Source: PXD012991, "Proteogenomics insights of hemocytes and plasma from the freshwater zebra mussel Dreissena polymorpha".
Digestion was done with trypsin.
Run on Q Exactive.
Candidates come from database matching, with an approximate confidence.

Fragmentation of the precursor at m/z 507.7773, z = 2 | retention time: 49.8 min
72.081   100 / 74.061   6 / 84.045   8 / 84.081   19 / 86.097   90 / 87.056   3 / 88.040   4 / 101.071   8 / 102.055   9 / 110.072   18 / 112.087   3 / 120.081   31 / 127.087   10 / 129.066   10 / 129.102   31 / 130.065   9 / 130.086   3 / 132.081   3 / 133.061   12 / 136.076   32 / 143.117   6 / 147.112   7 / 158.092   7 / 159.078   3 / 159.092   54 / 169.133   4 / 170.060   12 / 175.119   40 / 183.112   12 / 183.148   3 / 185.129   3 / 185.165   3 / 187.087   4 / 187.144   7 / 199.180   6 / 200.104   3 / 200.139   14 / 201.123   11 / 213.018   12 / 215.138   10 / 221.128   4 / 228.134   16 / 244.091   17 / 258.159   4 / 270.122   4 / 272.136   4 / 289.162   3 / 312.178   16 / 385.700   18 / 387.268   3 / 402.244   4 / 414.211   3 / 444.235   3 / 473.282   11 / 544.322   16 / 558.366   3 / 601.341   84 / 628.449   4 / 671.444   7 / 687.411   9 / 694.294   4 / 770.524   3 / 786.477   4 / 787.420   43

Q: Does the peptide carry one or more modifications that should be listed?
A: The answer is no.

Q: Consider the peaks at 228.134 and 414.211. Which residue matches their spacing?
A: Gap: 186.077 | Match: tryptophan (W) | Residue mass: 186.079

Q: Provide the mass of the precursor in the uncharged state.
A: 1013.540 Da, i.e. (m/z − 1.00728) × 2.

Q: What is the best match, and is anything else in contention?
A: GAVWGAALNR
Assignment confidence: 99%
Other candidates: none found

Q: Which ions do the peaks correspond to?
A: 72.08 Imm-V, 86.10 Imm-L/I, 87.06 Imm-N, 101.07 a2, 112.09 Imm-R-NH3, 129.07 b2, 158.09 y1-NH3, 159.09 Imm-W, 175.12 y1, 185.13 internal-AL, 200.10 internal-GAA, 200.14 a3, 228.13 b3, 272.14 y2-NH3, 289.16 y2, 385.70 y7-NH3++, 402.24 y3, 414.21 b4, 473.28 y4, 544.32 y5, 601.34 y6, 787.42 y7